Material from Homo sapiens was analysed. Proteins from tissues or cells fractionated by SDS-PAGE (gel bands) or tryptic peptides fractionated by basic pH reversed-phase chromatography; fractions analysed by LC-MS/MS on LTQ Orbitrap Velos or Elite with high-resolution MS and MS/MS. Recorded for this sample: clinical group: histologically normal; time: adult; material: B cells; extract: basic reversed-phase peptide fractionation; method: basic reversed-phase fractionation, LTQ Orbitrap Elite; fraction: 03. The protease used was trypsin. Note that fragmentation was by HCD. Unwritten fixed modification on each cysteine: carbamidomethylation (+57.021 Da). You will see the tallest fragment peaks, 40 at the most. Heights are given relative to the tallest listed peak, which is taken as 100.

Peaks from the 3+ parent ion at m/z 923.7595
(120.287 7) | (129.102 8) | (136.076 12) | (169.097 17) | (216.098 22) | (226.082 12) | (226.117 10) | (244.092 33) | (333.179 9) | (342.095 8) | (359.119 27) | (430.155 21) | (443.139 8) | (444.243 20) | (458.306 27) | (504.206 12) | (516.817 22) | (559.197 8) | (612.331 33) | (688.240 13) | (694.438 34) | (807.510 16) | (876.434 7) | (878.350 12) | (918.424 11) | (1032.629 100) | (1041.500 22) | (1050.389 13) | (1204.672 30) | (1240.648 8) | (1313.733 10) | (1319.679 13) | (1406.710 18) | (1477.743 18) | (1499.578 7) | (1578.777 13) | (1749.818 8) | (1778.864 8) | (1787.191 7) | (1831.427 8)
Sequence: NEDAEEPAYGDTASN(+0.98)GDPQIHVGLLR (90%)
Modifications: deamidation on N15 | Chemical formula: C116H177N33O46 | Bond coverage: 10 of 25 | Measured neutral mass: 2768.257 Da | Order taken from the database: N1-E2, P7-N15, G16-D17, P18-Q19, H21-V22, G23-R26
Labelled peaks: 136.076: Imm-Y; 169.097: int(PA); 216.098: a2; 226.082: b2-H2O; 226.117: int(PQ); 244.092: b2; 342.095: b3-NH3; 359.119: b3; 430.155: b4; 458.306: y4; 504.206: int(PAYGD); 516.817: y9^2; 559.197: b5; 688.240: b6; 694.438: y6; 807.510: y7; 1032.629: y9; 1041.500: y20^2; 1204.672: y11